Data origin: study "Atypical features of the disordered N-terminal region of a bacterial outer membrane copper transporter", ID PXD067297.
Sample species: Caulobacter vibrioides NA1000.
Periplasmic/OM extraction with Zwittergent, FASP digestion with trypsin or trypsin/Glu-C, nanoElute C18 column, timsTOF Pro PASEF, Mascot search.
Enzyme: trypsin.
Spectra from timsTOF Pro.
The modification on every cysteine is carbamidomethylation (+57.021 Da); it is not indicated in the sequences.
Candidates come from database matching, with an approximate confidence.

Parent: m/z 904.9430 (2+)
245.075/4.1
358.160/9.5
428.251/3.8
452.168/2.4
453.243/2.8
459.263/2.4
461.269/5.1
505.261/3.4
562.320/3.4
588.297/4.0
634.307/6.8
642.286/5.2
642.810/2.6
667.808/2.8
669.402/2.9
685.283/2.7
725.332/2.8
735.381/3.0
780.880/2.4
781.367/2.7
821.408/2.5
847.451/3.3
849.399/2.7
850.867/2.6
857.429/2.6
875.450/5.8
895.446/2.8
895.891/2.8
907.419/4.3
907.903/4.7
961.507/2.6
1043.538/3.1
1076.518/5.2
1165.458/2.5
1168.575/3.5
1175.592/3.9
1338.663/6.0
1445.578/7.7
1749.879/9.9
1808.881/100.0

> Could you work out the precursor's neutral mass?
The m/z less the proton mass (1.00728), all multiplied by 2, is 1807.871 Da.

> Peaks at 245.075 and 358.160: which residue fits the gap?
Taking the difference yields 113.085, in agreement with leucine or isoleucine (L/I), residue mass 113.084.

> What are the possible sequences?
Q[Deamidated]DLLYVDGGPSTTGTVGK
Match confidence: confident, 98%

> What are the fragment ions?
b2 (245.08), b3 (358.16), y5 (461.27), internal DLLY (505.26), y6 (562.32), y13++ (588.30), b5 (634.31), y9 (847.45), y11 (961.51), y12 (1076.52), y13 (1175.59), y14 (1338.66), precursor (1808.88)

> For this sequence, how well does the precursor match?
Calc. m/z 904.9493, error -6.9 ppm.